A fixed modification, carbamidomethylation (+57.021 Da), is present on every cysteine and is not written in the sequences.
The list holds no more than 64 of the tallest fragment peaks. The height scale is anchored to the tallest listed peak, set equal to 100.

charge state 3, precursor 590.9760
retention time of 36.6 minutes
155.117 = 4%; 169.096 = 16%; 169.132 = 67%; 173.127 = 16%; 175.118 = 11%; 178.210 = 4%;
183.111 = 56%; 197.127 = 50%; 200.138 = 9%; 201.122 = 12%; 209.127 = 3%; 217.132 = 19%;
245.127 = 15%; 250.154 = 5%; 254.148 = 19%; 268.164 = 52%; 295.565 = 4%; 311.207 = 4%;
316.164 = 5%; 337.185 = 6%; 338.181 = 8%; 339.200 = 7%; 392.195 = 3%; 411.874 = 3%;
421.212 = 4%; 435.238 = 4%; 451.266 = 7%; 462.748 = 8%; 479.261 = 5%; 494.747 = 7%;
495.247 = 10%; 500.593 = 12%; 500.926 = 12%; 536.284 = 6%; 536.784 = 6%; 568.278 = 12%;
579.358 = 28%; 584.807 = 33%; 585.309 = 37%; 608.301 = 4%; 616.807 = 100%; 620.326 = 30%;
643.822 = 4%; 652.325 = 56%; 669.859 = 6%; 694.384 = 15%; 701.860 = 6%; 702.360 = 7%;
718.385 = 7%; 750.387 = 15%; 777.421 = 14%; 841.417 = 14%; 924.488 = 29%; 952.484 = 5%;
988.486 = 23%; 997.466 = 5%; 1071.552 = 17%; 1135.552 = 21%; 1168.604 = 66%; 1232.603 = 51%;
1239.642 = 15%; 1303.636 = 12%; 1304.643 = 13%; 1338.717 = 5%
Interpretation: LSAPVAPFFM(ox)DKLYR
Estimated probability: 99%
Modified residues: oxidation on M10
Mass error: -6.4 ppm
Cleavages seen: 13 of 14
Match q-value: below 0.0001
From protein: Isoleucine--tRNA ligase (ileS, A5FM29)
Measured neutral mass: 1769.906 Da
Fragment annotation: y9 2+ at 616.807 | int PV-CO at 169.132 | y9-CH4SO at 1168.604 | y10 2+ at 652.325 | b2-H2O at 183.111 | int APV at 268.164 | y9 at 1232.603 | int PV at 197.127 | y9-CH4SO 2+ iso1 at 585.309 | y9-CH4SO 2+ at 584.807 | y10-CH4SO 2+ at 620.326 | y7-CH4SO at 924.488 | y4 at 579.358 | y7 at 988.486 | y8 at 1135.552 | int PF-CO at 217.132 | b3-H2O at 254.148 | y8-CH4SO at 1071.552 | a2 at 173.127 | int AP at 169.096 | y10-CH4SO at 1239.642 | y5 at 694.384 | int PF at 245.127 | y12 2+ at 750.387 | y6-CH4SO at 777.421 | y6 at 841.417 | y10 iso1 at 1304.643 | y12 3+ iso1 at 500.926 | b2 at 201.122 | y12 3+ at 500.593 | y8 2+ at 568.278 | y10 at 1303.636 | y1 at 175.118 | y2 at 338.181 | y7-CH4SO 2+ at 462.748 | y3 at 451.266 | y12-CH4SO 2+ at 718.385 | y11 2+ iso1 at 702.360 | int APVA at 339.200 | y7 2+ at 494.747 | y11-CH4SO 2+ at 669.859 | y8-CH4SO 2+ iso1 at 536.784 | y11 2+ at 701.860 | y8-CH4SO 2+ at 536.284 | y11-CH4SO at 1338.717 | int APF at 316.164 | y6 2+ at 421.212 | int PFF at 392.195

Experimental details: The specimen is from Flavobacterium johnsoniae UW101. Protease: trypsin. Instrument | Orbitrap Fusion Lumos.